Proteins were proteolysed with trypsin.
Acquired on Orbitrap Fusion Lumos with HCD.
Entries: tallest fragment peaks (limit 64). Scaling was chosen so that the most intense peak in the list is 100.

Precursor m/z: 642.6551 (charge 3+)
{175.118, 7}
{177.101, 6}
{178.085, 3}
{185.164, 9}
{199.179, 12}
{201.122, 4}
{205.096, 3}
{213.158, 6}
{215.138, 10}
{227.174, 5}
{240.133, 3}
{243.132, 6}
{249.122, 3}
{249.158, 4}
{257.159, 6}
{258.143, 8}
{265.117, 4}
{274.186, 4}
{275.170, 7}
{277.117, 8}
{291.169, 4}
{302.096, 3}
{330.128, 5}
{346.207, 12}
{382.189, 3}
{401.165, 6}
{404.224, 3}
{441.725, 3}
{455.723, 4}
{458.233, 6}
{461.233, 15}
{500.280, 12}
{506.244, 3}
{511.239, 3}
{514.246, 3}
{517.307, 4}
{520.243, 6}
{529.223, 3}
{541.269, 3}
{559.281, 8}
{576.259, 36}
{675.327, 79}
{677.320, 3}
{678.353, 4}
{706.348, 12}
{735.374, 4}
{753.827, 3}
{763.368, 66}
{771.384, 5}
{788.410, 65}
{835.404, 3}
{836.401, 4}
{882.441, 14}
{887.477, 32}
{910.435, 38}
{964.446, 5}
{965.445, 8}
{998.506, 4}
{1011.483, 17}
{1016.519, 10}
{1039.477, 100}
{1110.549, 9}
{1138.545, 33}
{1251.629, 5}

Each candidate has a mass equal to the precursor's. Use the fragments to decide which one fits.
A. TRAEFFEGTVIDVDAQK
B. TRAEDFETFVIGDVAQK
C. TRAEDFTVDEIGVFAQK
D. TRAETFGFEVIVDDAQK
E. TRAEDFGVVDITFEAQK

Option D.

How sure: near certain
Peak assignments: y2 (275.170) | y3 (346.207) | y4 (461.233) | y5 (576.259) | y6 (675.327) | y7 (788.410) | y8 (887.477) | y9 (1016.519) | b4 (458.233) | b5 (559.281) | b6 (706.348) | b7 (763.368) | b7++ (382.189) | b8 (910.435) | b8++ (455.723) | b9 (1039.477) | b9++ (520.243) | b10 (1138.545) | b11 (1251.629) | y2-H2O (257.159) | y2-NH3 (258.143) | y7-NH3 (771.384) | y9-H2O (998.506) | b5-H2O (541.269) | b9-H2O++ (511.239) | a6 (678.353) | a7 (735.374) | a8 (882.441) | a9 (1011.483) | a10 (1110.549) | internal FG-CO (177.101) | internal VI-CO (185.164) | internal FG (205.096) | internal VI (213.158) | internal TF (249.122) | internal FE (277.117) | internal DDA (302.096) | internal VDD (330.128) | internal VDDA (401.165)